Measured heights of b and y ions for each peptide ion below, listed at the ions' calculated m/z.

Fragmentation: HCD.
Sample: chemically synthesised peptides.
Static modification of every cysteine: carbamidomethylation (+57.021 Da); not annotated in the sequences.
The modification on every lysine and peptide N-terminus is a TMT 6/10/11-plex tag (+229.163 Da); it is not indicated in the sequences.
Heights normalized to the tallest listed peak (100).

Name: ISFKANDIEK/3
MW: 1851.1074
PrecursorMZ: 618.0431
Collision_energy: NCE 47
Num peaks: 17
343.254 87 b1
376.276 100 y1
430.286 64 b2
467.810 13 b4++
505.318 63 y2
560.350 15 b6++
577.355 30 b3
617.863 63 b7++
618.402 70 y3
638.387 3 y7++
733.429 18 y4
755.438 6 y9++
847.472 17 y5
918.509 22 y6
934.613 3 b4
1119.693 4 b6
1234.720 4 b7

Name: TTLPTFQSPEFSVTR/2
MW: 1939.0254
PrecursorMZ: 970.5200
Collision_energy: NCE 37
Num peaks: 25
175.119 23 y1
276.167 6 y2
331.218 42 b1
375.235 4 y3
432.266 100 b2
462.267 7 y4
545.350 68 b3
609.336 25 y5
642.402 2 b4
698.349 2 y12++
738.378 2 y6
743.450 12 b5
835.431 19 y7
890.518 8 b6
922.463 14 y8
1018.577 10 b7
1050.521 8 y9
1105.609 10 b8
1197.590 8 y10
1298.638 7 y11
1331.704 2 b10
1395.690 65 y12
1508.774 8 y13
1565.805 2 b12
1609.822 9 y14

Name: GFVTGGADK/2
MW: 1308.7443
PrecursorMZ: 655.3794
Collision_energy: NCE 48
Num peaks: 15
287.192 81 b1
376.276 68 y1
434.260 100 b2
491.303 10 y2
533.328 32 b3
562.340 6 y3
619.361 8 y4
634.376 12 b4
676.383 14 y5
691.398 8 b5
748.419 11 b6
777.430 13 y6
819.456 3 b7
876.499 4 y7
934.483 5 b8

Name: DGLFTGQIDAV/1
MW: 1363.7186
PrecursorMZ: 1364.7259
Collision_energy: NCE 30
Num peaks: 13
345.197 18 b1
402.219 6 b2
515.303 29 b3
662.371 38 b4
703.362 1 y7
763.419 36 b5
820.440 18 b6
850.430 3 y8
948.499 69 b7
1020.536 3 y10
1061.583 47 b8
1176.610 100 b9
1247.647 33 b10

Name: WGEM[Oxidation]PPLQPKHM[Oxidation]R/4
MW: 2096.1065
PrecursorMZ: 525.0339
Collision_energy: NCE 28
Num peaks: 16
175.119 3 y1
305.180 2 y5+++
322.154 1 y2
416.250 12 b1
417.911 4 y8+++
450.262 54 y9+++
457.266 22 y5++
473.271 19 b2
499.274 5 y10+++
521.295 15 y6++
577.837 12 y7++
602.314 77 b3
626.363 56 y8++
674.890 100 y9++
749.349 34 b4
913.524 1 y5

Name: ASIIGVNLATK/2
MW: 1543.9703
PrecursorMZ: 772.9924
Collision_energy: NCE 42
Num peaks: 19
301.207 42 b1
376.276 41 y1
388.239 100 b2
477.323 41 y2
501.323 80 b3
548.361 33 y3
614.407 37 b4
661.445 14 y4
671.429 52 b5
770.497 21 b6
775.488 21 y5
874.556 6 y6
884.540 28 b7
931.577 22 y7
997.624 12 b8
1044.661 12 y8
1068.661 5 b9
1157.745 2 y9
1244.778 4 y10

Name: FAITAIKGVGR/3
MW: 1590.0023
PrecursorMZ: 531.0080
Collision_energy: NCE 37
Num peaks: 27
175.119 60 y1
232.140 13 y2
331.209 8 y3
373.248 9 y5++
377.239 44 b1
388.230 26 y4
429.790 13 y6++
448.276 51 b2
465.308 12 y7++
515.832 29 y8++
561.360 53 b3
572.374 34 y9++
602.397 59 b7++
607.893 100 y10++
630.908 80 b8++
662.407 29 b4
680.442 41 b9++
708.953 74 b10++
733.445 66 b5
745.488 21 y5
846.529 17 b6
858.572 14 y6
929.609 16 y7
1030.657 42 y8
1143.741 12 y9
1203.786 7 b7
1214.778 13 y10

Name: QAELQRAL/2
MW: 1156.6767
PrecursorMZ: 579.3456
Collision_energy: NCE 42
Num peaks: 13
132.102 9 y1
203.139 8 y2
358.229 36 b1
359.240 12 y3
429.266 29 b2
478.280 26 b6++
513.798 4 b7++
558.308 100 b3
600.383 21 y5
671.393 44 b4
729.425 7 y6
799.451 22 b5
800.462 29 y7

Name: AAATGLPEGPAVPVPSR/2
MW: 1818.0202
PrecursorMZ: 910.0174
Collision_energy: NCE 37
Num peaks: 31
175.119 24 y1
262.151 2 y2
301.207 64 b1
359.204 36 y3
372.244 68 b2
443.282 55 b3
458.272 3 y4
544.329 37 b4
553.304 2 y11++
555.325 60 y5
601.351 100 b5
654.393 10 y6
714.435 100 b6
725.430 2 y7
811.488 2 b7
822.483 14 y8
879.505 69 y9
940.530 16 b8
997.552 15 b9
1008.547 5 y10
1094.604 1 b10
1105.600 76 y11
1165.641 9 b11
1218.684 7 y12
1264.710 9 b12
1275.706 21 y13
1376.753 18 y14
1447.790 14 y15
1460.831 2 b14
1518.828 16 y16
1644.916 3 b16

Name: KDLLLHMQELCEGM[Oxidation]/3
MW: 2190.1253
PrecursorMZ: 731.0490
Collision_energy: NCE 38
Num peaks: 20
166.053 44 y1
223.075 32 y2
294.218 1 b1++
351.731 22 b2++
352.117 2 y3
408.273 13 b3++
464.815 35 b4++
512.148 5 y4
521.357 86 b5++
587.428 4 b1
589.887 100 b6++
655.407 31 b7++
702.455 13 b2
719.436 24 b8++
783.958 28 b9++
815.539 8 b3
840.500 6 b10++
928.623 17 b4
1041.707 21 b5
1178.766 3 b6